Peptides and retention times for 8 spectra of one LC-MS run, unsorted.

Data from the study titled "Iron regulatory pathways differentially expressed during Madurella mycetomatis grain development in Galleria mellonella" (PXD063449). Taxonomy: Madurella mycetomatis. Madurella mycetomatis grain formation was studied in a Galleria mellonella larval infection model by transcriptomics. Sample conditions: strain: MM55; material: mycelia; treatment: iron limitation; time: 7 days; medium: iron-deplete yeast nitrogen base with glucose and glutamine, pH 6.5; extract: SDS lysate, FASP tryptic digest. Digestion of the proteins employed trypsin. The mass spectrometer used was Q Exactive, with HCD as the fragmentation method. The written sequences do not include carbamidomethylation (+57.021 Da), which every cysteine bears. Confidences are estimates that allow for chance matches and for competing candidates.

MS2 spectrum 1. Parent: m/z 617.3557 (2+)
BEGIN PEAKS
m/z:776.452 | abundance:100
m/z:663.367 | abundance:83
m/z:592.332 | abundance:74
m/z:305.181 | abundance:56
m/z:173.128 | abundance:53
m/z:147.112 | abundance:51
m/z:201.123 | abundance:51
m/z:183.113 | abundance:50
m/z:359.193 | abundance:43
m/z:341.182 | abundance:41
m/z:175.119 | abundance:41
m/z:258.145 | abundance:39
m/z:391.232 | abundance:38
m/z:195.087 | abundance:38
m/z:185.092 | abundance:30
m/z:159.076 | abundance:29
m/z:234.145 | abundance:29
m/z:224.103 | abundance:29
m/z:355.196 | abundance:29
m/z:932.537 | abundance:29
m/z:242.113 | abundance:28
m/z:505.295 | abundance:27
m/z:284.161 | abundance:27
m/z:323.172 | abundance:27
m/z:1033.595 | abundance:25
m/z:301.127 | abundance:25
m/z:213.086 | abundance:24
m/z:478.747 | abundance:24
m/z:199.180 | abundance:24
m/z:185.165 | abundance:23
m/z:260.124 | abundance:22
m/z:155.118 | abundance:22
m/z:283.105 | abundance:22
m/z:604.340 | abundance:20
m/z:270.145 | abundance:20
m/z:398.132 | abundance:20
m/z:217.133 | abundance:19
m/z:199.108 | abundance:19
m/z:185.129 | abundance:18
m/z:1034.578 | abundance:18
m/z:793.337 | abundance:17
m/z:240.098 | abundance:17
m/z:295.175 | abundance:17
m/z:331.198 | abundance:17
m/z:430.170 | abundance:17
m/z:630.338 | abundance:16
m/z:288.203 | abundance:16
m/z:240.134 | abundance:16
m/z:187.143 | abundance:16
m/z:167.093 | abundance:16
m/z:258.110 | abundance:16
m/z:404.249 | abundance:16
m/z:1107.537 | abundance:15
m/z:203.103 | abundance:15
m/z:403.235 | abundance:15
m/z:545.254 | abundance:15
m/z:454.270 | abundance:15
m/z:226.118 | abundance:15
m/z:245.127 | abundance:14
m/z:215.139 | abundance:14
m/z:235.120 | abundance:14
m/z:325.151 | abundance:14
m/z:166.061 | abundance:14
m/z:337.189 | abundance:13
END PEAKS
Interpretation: VTTGVLASTVASK, probability 99%
Explained peaks: 776.452 [y8], 663.367 [y7], 592.332 [y6], 305.181 [y3], 173.128 [a2], 147.112 [y1], 201.123 [b2], 183.113 [b2-H2O], 359.193 [b4], 341.182 [b4-H2O], 258.145 [int TGV], 185.092 [int TT-H2O], 159.076 [int TG], 234.145 [y2], 932.537 [y10], 242.113 [int TTG-H2O], 505.295 [y5], 284.161 [b3-H2O], 1033.595 [y11], 260.124 [int TTG], 185.129 [int LA], 331.198 [a4], 240.134 [int TGV-H2O], 404.249 [y4], 203.103 [int TT]
Eluted at 29.4 min

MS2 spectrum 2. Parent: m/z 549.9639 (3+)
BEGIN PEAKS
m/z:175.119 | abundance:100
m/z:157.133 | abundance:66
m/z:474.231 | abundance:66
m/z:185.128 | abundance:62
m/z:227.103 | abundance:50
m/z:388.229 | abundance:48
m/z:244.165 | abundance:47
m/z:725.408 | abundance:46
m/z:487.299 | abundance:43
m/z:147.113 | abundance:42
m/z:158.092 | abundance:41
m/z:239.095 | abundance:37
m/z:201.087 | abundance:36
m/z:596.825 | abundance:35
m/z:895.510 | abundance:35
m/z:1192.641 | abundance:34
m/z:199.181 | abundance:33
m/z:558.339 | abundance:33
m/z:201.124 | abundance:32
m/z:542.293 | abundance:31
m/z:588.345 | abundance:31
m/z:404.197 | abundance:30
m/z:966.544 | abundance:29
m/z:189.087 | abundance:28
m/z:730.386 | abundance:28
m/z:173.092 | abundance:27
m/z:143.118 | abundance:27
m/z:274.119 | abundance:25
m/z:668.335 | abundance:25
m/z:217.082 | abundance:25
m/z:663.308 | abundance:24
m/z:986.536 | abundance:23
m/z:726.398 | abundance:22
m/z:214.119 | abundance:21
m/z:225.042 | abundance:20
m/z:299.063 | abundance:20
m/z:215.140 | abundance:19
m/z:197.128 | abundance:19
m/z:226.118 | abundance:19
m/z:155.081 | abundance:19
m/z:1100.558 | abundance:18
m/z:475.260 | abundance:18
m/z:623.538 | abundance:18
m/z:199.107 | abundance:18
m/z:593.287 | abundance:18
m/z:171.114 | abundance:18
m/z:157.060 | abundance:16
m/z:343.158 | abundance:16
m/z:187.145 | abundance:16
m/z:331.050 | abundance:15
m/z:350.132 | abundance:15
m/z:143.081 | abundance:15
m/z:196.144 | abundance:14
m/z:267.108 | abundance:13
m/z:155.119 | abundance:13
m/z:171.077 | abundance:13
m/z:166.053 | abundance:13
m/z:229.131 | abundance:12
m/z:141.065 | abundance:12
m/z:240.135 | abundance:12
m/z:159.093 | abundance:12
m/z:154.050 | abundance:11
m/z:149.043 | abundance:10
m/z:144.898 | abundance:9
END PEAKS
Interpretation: LAAEAPEAGLHIQTAR, probability 99%
Explained peaks: 175.119 [y1], 157.133 [a2], 185.128 [b2], 725.408 [y6], 158.092 [y1-NH3], 596.825 [y11(2+)], 895.510 [y8], 1192.641 [y11], 588.345 [y5], 966.544 [y9], 475.260 [y4], 343.158 [int AAEA], 229.131 [y2-NH3], 159.093 [y1-NH3 13C]
Eluted at 30.2 min

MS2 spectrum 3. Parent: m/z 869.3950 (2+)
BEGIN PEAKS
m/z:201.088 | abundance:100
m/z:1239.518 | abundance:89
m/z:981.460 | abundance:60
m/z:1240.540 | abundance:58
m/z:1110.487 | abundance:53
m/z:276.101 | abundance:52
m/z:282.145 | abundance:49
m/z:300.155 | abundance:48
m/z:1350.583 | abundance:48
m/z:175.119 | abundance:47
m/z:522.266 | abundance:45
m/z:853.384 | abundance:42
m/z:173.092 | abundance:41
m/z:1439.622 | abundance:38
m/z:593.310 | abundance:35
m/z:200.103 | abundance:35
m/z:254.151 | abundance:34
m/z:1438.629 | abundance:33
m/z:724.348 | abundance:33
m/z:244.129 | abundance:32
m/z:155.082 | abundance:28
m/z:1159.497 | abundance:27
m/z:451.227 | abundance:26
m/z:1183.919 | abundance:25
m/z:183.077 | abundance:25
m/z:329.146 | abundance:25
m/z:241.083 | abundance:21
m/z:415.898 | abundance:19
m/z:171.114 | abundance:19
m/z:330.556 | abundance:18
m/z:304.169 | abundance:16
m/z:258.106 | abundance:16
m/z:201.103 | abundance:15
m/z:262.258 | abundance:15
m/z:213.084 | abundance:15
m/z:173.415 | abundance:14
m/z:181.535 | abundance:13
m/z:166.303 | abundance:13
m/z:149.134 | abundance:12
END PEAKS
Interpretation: EAVAQEEQEMAAFER, probability 99%
Explained peaks: 201.088 [b2], 1239.518 [y10], 981.460 [y8], 1110.487 [y9], 282.145 [b3-H2O], 300.155 [b3], 1350.583 [y11-NH3], 175.119 [y1], 522.266 [y4], 853.384 [y7], 173.092 [a2], 1439.622 [y12 13C], 593.310 [y5], 200.103 [int AQ], 1438.629 [y12], 724.348 [y6], 451.227 [y3], 183.077 [b2-H2O], 329.146 [int AQE], 171.114 [int AV], 258.106 [int QE]
Eluted at 45.1 min

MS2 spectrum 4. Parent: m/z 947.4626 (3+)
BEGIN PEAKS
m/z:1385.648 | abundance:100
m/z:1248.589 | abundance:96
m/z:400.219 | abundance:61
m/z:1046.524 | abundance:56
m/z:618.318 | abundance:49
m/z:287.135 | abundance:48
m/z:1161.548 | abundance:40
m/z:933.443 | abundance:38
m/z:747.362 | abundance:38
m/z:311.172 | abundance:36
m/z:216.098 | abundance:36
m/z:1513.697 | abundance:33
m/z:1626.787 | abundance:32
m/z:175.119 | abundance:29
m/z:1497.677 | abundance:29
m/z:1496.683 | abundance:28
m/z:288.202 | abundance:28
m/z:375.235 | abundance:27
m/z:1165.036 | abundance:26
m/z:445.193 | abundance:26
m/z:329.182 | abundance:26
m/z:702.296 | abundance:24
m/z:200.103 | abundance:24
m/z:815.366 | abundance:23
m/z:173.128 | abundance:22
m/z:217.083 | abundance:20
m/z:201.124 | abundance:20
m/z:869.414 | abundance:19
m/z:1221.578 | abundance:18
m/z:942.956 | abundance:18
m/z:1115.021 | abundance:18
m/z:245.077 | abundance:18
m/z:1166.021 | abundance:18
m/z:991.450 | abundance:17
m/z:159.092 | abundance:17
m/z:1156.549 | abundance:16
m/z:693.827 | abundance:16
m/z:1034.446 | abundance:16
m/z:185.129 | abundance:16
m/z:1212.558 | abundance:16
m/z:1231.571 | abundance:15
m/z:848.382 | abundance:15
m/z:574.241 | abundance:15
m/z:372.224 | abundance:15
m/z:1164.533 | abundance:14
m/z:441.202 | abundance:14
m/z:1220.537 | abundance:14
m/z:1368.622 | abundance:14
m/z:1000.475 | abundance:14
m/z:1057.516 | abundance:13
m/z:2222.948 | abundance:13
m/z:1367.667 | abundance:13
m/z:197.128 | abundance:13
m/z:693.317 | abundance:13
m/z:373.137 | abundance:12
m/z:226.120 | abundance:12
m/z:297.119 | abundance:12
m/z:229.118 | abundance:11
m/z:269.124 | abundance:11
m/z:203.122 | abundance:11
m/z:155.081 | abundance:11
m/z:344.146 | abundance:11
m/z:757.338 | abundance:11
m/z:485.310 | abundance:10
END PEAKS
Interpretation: LSQAITDLDEQLQHSDLWENETVR, probability 99%
Explained peaks: 1385.648 [y11], 1248.589 [y10], 400.219 [b4], 1046.524 [y8], 618.318 [y5], 287.135 [int SQA], 1161.548 [y9], 933.443 [y7], 747.362 [y6], 311.172 [b3-H2O], 216.098 [int SQ], 1513.697 [y12], 1626.787 [y13], 175.119 [y1], 1497.677 [y12-NH3 13C], 1496.683 [y12-NH3], 375.235 [y3], 1165.036 [y19(2+) 13C], 445.193 [int TDLD], 329.182 [b3], 200.103 [int QA], 173.128 [a2], 217.083 [int TD], 201.124 [b2], 869.414 [y14-NH3(2+)], 245.077 [int DE], 991.450 [y16-NH3(2+)], 159.092 [imm. W], 185.129 [int AI], 1212.558 [y20-NH3(2+)], 1231.571 [y10-NH3], 372.224 [a4], 1164.533 [y19(2+)], 1368.622 [y11-NH3], 693.317 [y11(2+)], 373.137 [int DEQ], 229.118 [int DL], 269.124 [int SQA-H2O], 344.146 [int DLD]
Eluted at 70.2 min

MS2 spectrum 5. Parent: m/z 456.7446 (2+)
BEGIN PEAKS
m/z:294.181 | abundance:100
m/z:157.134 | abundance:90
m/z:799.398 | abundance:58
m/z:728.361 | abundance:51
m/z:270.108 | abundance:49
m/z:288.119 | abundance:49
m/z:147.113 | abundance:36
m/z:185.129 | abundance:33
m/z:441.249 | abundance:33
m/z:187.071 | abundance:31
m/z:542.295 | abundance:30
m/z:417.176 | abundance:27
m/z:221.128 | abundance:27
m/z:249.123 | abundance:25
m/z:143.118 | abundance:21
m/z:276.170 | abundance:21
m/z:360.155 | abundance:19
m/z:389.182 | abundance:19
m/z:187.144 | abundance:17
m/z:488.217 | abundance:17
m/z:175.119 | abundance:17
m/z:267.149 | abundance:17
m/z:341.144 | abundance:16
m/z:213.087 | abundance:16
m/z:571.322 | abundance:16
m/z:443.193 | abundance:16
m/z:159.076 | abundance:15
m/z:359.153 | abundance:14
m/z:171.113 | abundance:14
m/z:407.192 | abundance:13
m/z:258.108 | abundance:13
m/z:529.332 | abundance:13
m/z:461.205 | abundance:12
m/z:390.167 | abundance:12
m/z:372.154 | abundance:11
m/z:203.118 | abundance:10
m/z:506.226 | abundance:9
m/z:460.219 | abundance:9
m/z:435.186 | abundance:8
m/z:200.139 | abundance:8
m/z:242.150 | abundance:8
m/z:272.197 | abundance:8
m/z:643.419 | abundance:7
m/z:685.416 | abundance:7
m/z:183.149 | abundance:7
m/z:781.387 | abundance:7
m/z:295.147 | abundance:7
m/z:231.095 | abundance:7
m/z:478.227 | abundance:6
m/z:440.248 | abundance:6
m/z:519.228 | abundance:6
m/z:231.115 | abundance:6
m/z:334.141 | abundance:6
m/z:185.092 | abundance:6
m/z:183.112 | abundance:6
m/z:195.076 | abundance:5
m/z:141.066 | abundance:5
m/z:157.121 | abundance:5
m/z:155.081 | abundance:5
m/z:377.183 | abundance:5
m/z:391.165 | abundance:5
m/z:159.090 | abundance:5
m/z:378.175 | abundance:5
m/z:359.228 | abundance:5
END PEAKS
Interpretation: LAGETFFK, probability 99%
Explained peaks: 294.181 [y2], 157.134 [a2], 799.398 [y7], 728.361 [y6], 270.108 [int GET-H2O], 288.119 [int GET], 147.113 [y1], 185.129 [b2], 441.249 [y3], 542.295 [y4], 276.170 [y2-H2O], 359.153 [int AGET], 258.108 [int AGE], 435.186 [int GETF], 242.150 [b3], 781.387 [y7-H2O]
Eluted at 37.4 min

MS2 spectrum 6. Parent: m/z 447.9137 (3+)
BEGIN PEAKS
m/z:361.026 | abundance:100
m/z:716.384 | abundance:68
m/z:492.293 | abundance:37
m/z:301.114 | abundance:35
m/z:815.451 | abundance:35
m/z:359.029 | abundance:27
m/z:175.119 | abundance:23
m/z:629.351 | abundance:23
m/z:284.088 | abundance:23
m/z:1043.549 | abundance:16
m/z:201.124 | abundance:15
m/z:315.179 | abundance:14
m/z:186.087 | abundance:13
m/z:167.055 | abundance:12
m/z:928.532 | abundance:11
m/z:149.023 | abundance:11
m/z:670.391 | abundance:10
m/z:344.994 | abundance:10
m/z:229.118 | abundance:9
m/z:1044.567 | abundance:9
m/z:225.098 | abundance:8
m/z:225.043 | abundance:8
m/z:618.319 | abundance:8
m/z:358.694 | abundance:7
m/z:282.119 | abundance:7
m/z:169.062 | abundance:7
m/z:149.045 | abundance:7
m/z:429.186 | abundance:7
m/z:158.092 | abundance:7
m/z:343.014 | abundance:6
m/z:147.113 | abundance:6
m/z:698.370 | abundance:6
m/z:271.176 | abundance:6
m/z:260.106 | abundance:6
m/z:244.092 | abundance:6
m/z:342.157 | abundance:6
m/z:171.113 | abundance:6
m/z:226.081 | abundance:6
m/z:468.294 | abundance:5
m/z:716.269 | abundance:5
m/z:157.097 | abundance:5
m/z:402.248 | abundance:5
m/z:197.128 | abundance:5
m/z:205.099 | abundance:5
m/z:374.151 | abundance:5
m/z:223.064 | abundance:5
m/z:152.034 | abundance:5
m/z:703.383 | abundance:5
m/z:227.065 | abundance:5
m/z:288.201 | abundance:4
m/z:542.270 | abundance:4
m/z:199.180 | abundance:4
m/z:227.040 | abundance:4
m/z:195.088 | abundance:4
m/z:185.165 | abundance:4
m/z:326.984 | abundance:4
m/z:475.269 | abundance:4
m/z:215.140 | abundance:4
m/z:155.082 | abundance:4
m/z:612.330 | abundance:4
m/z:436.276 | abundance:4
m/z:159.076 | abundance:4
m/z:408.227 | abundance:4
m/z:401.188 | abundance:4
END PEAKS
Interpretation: IGQDLVSHGFLR, probability 99%
Explained peaks: 716.384 [y6], 492.293 [y4], 301.114 [int GQD], 815.451 [y7], 175.119 [y1], 629.351 [y5], 1043.549 [y9], 315.179 [y5(2+)], 928.532 [y8], 358.694 [y6(2+)], 282.119 [int SHG], 429.186 [int SHGF], 158.092 [y1-NH3], 698.370 [y6-H2O], 271.176 [a3], 342.157 [int HGF], 171.113 [b2], 288.201 [y2], 475.269 [y4-NH3], 612.330 [y5-NH3], 408.227 [y7(2+)]
Eluted at 40.7 min

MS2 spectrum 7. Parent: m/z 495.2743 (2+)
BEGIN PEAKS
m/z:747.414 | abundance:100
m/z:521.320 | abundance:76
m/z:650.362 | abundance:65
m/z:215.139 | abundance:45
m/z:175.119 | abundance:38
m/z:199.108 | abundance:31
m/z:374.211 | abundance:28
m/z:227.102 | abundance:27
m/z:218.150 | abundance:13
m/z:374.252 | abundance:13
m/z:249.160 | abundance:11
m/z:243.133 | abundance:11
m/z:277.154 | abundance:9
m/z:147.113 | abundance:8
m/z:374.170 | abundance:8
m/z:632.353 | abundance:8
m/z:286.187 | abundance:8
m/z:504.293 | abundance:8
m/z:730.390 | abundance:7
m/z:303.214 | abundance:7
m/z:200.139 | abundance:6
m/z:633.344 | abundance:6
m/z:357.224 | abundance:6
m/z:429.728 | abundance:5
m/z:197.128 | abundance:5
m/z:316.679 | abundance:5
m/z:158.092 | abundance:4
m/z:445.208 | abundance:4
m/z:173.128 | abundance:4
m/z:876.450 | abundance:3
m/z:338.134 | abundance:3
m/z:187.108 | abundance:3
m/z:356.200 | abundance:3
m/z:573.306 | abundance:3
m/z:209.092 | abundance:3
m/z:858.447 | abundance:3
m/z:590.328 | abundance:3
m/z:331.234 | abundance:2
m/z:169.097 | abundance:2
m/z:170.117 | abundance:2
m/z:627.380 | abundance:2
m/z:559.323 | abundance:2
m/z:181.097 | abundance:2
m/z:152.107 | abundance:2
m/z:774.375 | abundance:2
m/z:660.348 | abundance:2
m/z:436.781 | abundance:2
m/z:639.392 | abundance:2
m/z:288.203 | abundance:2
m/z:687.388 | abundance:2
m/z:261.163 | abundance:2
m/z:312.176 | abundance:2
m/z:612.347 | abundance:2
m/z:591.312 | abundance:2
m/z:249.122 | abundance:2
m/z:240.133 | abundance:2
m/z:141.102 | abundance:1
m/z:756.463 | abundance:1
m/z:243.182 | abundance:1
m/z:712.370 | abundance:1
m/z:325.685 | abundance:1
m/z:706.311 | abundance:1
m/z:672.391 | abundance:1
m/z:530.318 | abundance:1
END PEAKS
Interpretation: LEPEFAKR, probability 99%
Explained peaks: 747.414 [y6], 521.320 [y4], 650.362 [y5], 215.139 [a2], 175.119 [y1], 199.108 [int EP-CO], 374.211 [y6(2+)], 227.102 [int EP], 374.252 [y3], 243.133 [b2], 374.170 [int PEF], 632.353 [y5-H2O], 286.187 [y2-NH3], 504.293 [y4-NH3], 730.390 [y6-NH3], 303.214 [y2], 200.139 [int AK], 357.224 [y3-NH3], 429.728 [y7-H2O(2+)], 316.679 [y5-H2O(2+)], 158.092 [y1-NH3], 445.208 [int PEFA], 876.450 [y7], 573.306 [int PEFAK], 209.092 [int EP-H2O], 858.447 [y7-H2O], 261.163 [y4(2+)], 325.685 [y5(2+)]
Eluted at 21.0 min

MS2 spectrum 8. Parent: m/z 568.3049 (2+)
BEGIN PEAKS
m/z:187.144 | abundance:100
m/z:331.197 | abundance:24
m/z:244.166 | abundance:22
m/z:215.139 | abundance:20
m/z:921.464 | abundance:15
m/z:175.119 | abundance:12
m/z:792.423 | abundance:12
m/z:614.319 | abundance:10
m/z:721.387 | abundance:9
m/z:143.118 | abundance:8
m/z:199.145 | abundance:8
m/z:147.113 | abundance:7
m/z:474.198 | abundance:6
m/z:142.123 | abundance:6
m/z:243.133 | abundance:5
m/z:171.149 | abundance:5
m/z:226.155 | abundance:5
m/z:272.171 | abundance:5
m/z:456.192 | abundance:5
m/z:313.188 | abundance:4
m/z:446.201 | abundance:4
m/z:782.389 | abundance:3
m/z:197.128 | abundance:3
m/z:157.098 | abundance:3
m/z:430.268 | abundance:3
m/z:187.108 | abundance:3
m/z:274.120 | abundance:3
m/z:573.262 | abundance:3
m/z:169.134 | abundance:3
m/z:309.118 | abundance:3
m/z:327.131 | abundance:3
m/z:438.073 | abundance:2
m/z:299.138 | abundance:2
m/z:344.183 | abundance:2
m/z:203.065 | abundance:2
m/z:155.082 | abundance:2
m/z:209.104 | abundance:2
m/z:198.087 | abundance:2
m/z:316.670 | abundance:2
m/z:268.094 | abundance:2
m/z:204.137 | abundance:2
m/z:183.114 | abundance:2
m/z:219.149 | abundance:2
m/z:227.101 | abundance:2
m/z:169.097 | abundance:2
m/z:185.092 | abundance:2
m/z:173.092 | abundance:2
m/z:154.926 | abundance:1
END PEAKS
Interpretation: TIEAGSFVSPK, probability 99%
Explained peaks: 187.144 [a2], 331.197 [y3], 244.166 [y2], 215.139 [b2], 921.464 [y9], 792.423 [y8], 721.387 [y7], 147.113 [y1], 243.133 [int IE], 226.155 [y2-H2O], 313.188 [y3-H2O], 197.128 [b2-H2O], 157.098 [int SP-CO], 430.268 [y4], 187.108 [int VS], 344.183 [b3], 169.097 [int VS-H2O], 185.092 [int SP]
Eluted at 31.5 min